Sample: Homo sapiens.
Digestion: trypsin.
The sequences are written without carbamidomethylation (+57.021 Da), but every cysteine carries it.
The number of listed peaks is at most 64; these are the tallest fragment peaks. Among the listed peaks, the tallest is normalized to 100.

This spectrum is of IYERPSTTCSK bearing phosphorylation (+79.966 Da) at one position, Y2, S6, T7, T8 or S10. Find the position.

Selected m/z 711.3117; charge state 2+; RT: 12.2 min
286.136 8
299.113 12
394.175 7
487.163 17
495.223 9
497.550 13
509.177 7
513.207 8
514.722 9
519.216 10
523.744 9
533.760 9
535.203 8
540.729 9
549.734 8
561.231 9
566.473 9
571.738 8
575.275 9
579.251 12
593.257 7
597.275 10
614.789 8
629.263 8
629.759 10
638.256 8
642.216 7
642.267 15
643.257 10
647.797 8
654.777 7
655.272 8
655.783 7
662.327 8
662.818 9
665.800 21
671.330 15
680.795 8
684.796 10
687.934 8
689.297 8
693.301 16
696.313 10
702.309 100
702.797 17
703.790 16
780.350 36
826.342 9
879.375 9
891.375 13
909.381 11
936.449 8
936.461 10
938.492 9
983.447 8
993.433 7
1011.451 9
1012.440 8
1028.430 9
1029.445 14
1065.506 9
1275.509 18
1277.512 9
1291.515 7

Y2, not S6, is consistent with b4 at 642.267, y7 at 780.350 and y8 at 936.461. The ion evidence from b4 at 642.267, y7 at 780.350 and y8 at 936.461 matches a modified Y2 and not a modification on T7. b4 at 642.267, y7 at 780.350 and y8 at 936.461 will fit Y2 but will not fit T8. The position is Y2, as in IY[Phospho]ERPSTTCSK.

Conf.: 99%
Identified fragments:
394.175 → y3
495.223 → y4
514.722 → b8++
579.251 → y5-NH3
629.263 → b10-H2O++
638.256 → b10++
642.267 → b4
654.777 → y10++
662.327 → parent-H3PO4++
702.309 → parent-H2O++
702.797 → parent-NH3++
780.350 → y7
826.342 → b6
909.381 → b7-H2O
936.461 → y8
1028.430 → b8
1065.506 → y9
1275.509 → b10
1291.515 → y10-NH3